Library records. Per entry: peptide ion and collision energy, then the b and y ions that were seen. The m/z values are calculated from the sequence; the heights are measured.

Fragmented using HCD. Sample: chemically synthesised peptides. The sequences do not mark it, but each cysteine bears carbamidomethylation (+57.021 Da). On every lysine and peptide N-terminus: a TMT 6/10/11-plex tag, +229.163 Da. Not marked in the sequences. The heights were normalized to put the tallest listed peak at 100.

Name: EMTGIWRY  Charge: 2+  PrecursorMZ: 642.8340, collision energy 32
182.081 9 y1
338.182 4 y2
359.213 30 b1
490.253 9 b2
524.262 4 y3
552.297 43 b7^2
591.301 12 b3
637.346 3 y4
648.322 66 b4
694.367 11 y5
761.406 100 b5
795.415 13 y6
926.455 32 y7
947.486 22 b6

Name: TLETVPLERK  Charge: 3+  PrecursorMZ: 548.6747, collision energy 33
266.692 97 y2^2
331.218 41 b1
376.276 41 y1
436.282 44 y5^2
444.302 12 b2
485.816 12 y6^2
532.377 5 y2
536.340 100 y7^2
573.345 63 b3
600.861 30 y8^2
634.874 19 b9^2
657.403 67 y9^2
674.392 77 b4
773.461 62 b5
871.556 18 y5
1071.672 3 y7
1112.640 7 b8

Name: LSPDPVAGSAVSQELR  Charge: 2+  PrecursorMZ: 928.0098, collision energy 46
175.119 76 y1
288.203 54 y2
343.254 100 b1
417.246 6 y3
430.286 59 b2
545.304 7 y4
632.336 11 y5
642.366 92 b4
731.405 5 y6
739.419 9 b5
802.442 5 y7
838.487 9 b6
889.474 3 y8
909.524 3 b7
946.495 9 y9
966.546 2 b8
1017.532 11 y10
1053.578 2 b9
1116.601 3 y11
1124.615 1 b10
1213.654 42 y12
1425.733 1 y14

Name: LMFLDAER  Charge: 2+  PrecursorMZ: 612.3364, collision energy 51
175.119 100 y1
304.162 6 y2
343.254 64 b1
375.199 45 y3
474.295 51 b2
490.226 3 y4
603.310 2 y5
621.363 20 b3
734.447 3 b4
750.378 1 y6
849.474 7 b5

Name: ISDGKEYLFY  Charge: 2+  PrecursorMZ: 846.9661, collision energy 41
182.081 3 y1
329.150 5 y2
343.254 40 b1
430.286 15 b2
480.300 10 b5^2
544.821 73 b6^2
545.313 100 b3
602.335 9 b4
626.353 54 b7^2
682.895 15 b8^2
756.429 4 b9^2
959.593 3 b5
1088.635 3 b6
1091.597 1 y6
1148.619 10 y7
1251.698 2 b7
1263.646 2 y8
1350.678 5 y9

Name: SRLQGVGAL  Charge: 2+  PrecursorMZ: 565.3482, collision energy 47
132.102 100 y1
203.139 40 y2
260.160 6 y3
317.202 15 b1
357.727 29 b4^2
386.237 68 b5^2
435.772 23 b6^2
464.282 55 b7^2
473.303 35 b2
499.801 10 b8^2
586.387 48 b3
714.446 11 b4
771.467 31 b5
870.536 6 b6
927.557 15 b7

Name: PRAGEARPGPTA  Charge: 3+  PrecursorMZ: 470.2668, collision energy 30
191.103 1 y2
288.155 5 y3
442.230 2 y5
484.285 16 b7^2
532.812 2 b8^2
561.323 100 b9^2
660.373 5 b11^2
669.368 2 y7

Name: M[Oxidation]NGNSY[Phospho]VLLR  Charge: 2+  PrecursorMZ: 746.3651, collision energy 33
175.119 100 y1
288.203 23 y2
377.206 16 b1
401.287 13 y3
491.249 10 b2
500.355 5 y4
662.313 14 b4
830.417 8 y6
944.460 5 y7
992.375 11 b6
1001.482 13 y8
1091.443 12 b7
1115.525 23 y9
1204.527 14 b8
1317.611 16 b9

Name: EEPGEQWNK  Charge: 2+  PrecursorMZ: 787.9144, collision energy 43
359.213 100 b1
376.276 42 y1
488.255 83 b2
490.319 41 y2
585.308 6 b3
642.330 11 b4
676.398 25 y3
771.372 23 b5
804.457 10 y4
899.431 17 b6
933.499 4 y5
990.521 4 y6
1085.510 4 b7
1087.573 20 y7
1199.553 3 b8
1216.616 3 y8